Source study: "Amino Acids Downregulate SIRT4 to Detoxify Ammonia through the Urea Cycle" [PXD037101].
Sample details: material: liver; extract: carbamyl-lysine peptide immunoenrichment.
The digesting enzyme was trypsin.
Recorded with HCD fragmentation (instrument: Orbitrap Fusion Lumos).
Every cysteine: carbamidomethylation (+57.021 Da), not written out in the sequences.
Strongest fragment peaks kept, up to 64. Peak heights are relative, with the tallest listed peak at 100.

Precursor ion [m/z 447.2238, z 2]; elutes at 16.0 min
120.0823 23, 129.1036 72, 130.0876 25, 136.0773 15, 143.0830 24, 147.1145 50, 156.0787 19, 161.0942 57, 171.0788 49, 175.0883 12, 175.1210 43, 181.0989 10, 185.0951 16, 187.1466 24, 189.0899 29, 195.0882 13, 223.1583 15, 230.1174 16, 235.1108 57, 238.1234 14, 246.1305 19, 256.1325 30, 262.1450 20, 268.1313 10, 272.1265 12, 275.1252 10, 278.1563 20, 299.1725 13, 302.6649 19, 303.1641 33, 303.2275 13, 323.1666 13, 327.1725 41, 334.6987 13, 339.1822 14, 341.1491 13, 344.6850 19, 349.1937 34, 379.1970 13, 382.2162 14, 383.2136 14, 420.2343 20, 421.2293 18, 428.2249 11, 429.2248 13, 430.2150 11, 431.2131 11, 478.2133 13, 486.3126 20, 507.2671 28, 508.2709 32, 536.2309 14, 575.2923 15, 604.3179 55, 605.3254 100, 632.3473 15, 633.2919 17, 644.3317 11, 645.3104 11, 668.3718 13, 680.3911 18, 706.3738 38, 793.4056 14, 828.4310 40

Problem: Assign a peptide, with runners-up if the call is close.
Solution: TSTPSAAMK
Posterior probability: 99%

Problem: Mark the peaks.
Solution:
y1-H2O 129.1036
y1-NH3 130.0876
y1 147.1145
a2 161.0942
b2-H2O 171.0788
b2 189.0899
int. SAA 230.1174
int. PSA-H2O 238.1234
int. PSA 256.1325
a3 262.1450
b3-H2O 272.1265
y2 278.1563
y6^2 302.6649
int. PSAA 327.1725
y3 349.1937
y4 420.2343
y5 507.2671
y6 604.3179

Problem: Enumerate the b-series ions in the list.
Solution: b2.

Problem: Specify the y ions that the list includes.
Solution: y1, y2, y3, y4, y5 and y6.

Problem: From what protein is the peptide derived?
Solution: StAR-related lipid transfer protein 5 (Stard5, Q9EPQ7), residues 101 to 109.

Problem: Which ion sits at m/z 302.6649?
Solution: m/z 302.6649 is labelled y6^2, which refers to the last 6 residues (PSAAMK), charge 2+.